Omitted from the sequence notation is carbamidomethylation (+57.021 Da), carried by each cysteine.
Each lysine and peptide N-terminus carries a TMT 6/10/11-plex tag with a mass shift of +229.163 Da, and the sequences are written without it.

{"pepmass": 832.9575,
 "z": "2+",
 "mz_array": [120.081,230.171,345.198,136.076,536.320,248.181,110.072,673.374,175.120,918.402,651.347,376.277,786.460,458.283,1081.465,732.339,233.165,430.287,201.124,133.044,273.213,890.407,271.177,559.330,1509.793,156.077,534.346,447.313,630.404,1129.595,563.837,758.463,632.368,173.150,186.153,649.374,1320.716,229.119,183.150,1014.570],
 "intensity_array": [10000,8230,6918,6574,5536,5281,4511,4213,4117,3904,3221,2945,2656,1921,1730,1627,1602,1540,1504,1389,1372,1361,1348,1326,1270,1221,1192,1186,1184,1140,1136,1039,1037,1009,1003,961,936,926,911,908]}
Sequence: DITNLIN[+0.9840]N[+0.9840]TFIR (prob. 0.99)
Error: +1.2 ppm | Bonds covered: 8 of 11 | Protein: Sortilin (Sort1, Q6PHU5) | Organism: Mus musculus | Measured neutral mass: 1663.900 Da | Order taken from the database: I6-N7, T9-I11
Interpreted peaks:
y1	175.120
y4	536.320
y5	651.347
y11	1320.716
b1	345.198
b2	458.283
b3	559.330
b4	673.374
b5	786.460
b7	1014.570
b8	1129.595
y2-NH3	271.177
a2	430.287
a5	758.463
int(IN[+0.9840]-CO)	201.124
int(IN[+0.9840])	229.119
F immonium	120.081
cleaved tag	230.171

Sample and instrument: This sample is of Mus musculus origin. Recorded for this sample: strain: C57BL/6J; material: pancreatic islets.